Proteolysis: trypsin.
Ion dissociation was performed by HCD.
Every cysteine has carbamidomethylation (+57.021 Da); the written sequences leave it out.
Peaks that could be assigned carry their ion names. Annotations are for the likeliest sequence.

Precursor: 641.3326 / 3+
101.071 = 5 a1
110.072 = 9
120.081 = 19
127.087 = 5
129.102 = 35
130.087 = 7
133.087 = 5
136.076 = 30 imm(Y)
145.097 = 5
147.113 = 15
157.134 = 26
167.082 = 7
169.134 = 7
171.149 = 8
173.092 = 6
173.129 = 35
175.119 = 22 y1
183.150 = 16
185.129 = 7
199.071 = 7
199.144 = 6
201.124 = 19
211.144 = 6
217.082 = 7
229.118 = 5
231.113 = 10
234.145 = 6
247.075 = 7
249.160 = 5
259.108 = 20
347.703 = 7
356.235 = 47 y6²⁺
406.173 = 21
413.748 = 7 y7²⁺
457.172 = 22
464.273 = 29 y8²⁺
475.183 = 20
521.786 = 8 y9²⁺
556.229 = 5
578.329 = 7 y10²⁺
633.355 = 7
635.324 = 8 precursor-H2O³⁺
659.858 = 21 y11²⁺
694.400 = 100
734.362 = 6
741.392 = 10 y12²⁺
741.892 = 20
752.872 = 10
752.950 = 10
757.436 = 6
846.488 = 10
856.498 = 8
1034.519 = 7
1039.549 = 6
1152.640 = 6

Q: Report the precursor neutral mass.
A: 1920.976 Da, calculated as (m/z − 1.00728) × 3.

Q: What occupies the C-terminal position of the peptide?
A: R = arginine.

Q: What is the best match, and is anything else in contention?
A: QGGPTYYIDTN[+0.9840]ALRVPR
Assignment confidence: very high
Close rivals: n/a

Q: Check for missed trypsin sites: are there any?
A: Cleavage was missed after R14, for a total of 1.

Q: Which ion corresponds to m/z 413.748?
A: Assignment for m/z 413.748: y7²⁺, i.e. the last 7 residues (NALRVPR), charge 2+.

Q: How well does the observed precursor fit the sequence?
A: The mass error is +3.4 ppm, as the calculated m/z is 641.3304.

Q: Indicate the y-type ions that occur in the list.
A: y1, y6, y7, y8, y9, y10, y11 and y12.